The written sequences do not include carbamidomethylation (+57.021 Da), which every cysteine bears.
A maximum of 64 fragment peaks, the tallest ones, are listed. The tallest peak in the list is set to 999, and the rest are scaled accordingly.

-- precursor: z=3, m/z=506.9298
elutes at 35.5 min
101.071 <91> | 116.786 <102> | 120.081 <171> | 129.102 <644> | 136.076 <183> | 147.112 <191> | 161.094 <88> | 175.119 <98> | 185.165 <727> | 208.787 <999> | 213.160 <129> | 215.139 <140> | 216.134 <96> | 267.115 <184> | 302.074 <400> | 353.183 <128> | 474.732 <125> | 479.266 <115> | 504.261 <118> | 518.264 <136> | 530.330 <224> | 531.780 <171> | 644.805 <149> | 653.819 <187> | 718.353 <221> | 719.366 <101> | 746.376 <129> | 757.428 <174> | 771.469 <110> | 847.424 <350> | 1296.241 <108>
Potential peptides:
* VLEDSKTLENQSR, 0.99
Modified residues: none | Formula: C62H107N19O25 | Calculated mass: 1517.7686 Da | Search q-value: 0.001 | Species: Liquorilactobacillus hordei | Measured neutral mass: 1517.768 Da | Order not fixed by the main ion series: V1-L2, E3-D4, S5-K6, L8-E9, N10-S12
Fragment assignments:
101.071 → imm Q
175.119 → y1
185.165 → a2
213.160 → b2
479.266 → y8-H2O^2
504.261 → y4
531.780 → y9^2
644.805 → y11-H2O^2
653.819 → y11^2
746.376 → y6
847.424 → y7

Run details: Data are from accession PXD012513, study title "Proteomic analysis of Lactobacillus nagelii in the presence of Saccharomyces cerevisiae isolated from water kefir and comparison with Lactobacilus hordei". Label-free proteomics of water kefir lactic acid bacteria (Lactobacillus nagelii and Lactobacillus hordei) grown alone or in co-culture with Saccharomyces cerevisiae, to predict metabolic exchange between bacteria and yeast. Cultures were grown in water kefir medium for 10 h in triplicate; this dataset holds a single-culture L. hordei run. The sample: organism: Liquorilactobacillus hordei; strain: TMW 1.1822; material: whole culture cells; treatment: none (single culture); time: 10 hour; medium: water kefir medium. For digestion, trypsin was used. Recorded with HCD fragmentation (instrument: Q Exactive HF).